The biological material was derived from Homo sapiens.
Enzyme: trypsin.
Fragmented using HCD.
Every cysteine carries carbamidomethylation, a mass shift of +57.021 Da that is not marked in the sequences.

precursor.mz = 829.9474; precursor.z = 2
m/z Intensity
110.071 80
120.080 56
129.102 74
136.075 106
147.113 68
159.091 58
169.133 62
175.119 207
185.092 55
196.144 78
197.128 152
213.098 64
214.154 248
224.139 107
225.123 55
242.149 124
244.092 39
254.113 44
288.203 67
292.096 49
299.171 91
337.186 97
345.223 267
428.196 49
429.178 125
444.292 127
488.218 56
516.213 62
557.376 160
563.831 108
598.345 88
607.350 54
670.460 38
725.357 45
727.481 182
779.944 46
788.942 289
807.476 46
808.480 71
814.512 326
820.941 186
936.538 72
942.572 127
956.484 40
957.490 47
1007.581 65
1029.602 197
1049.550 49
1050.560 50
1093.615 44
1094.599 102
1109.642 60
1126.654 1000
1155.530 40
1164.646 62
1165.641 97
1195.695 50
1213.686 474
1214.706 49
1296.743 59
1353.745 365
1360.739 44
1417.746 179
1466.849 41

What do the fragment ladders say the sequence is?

Taking the precursor at m/z 829.9474 with its charge of 2+, we get a neutral mass of 1657.880 Da.

Here is the y series, read from the C-terminus and starting from water plus a proton (19.018):
y1 175.119: +156.101 = R
y2 288.203: +113.084 = L/I
y3 345.223: +57.020 = G
y4 444.292: +99.069 = V
y5 557.376: +113.084 = L/I
y6 670.460: +113.084 = L/I
y7 727.481: +57.021 = G
y8 814.512: +87.031 = S
y9 942.572: +128.060 = Q
y10 1029.602: +87.030 = S
y11 1126.654: +97.052 = P
y12 1213.686: +87.032 = S
y14 1417.746: +204.060 = a gap that may be G + M(+15.99) (this step gives no order)
From: last y ion; to: whole peptide (MH+); difference: 241.14 = a gap that may be L/I + Q (this step gives no order)

b series, reading in from the N-terminus, initial value a proton (1.007):
b2 242.149: +241.142 = a gap that may be L/I + Q (this step gives no order)
b3 299.171: +57.022 = G

Across the two ladders, b 299.171 to the complement of y 1213.686: 147.04 = M(+15.99)

That gives [241.142 Da]GM(ox)SPSQSGLLVGLR; these steps do not settle the rest. I and L are not distinguished.

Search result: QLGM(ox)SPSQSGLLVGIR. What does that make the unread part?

241.142 = QL (calculated 241.143)
Whole peptide: calculated 1657.882 Da, measured 1657.880.

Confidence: almost certain
Peak identities: 175.119 -> y1 | 185.092 -> internal SP | 214.154 -> a2 | 224.139 -> b2-18 | 225.123 -> b2-17 | 242.149 -> b2 | 288.203 -> y2 | 292.096 -> internal GM(ox)S | 299.171 -> b3 | 345.223 -> y3 | 428.196 -> b4-18 | 429.178 -> b4-17 | 444.292 -> y4 | 516.213 -> b5-17 | 557.376 -> y5 | 563.831 -> y11^2+ | 598.345 -> y12-18^2+ | 607.350 -> y12^2+ | 670.460 -> y6 | 727.481 -> y7 | 814.512 -> y8 | 820.941 -> precursor-18^2+ | 942.572 -> y9 | 1029.602 -> y10 | 1126.654 -> y11 | 1213.686 -> y12 | 1353.745 -> y14-64 | 1417.746 -> y14